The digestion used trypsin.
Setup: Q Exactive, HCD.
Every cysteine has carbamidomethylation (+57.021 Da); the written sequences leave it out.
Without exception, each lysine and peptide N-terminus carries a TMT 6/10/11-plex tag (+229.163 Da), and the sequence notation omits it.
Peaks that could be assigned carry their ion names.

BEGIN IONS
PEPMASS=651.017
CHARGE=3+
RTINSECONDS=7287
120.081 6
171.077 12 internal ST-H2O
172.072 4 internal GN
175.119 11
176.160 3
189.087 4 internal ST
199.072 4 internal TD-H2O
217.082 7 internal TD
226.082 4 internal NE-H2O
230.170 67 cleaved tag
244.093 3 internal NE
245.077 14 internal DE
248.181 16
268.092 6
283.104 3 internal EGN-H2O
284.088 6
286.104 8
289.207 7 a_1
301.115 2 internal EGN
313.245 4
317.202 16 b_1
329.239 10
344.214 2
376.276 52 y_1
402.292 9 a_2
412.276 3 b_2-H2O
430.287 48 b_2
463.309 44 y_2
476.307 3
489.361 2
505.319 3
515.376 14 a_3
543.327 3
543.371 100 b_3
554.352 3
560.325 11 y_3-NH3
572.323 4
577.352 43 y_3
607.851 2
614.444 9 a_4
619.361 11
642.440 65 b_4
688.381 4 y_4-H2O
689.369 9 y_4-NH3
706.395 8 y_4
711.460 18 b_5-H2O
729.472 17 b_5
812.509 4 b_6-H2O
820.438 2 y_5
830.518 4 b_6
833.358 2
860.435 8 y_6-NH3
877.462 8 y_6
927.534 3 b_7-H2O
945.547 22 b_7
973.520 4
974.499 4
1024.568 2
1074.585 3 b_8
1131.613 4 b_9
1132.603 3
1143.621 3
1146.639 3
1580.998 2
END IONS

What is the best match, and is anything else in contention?
SLLVSTDEGNENSK
Confidence: almost certain
Lower-ranked matches: none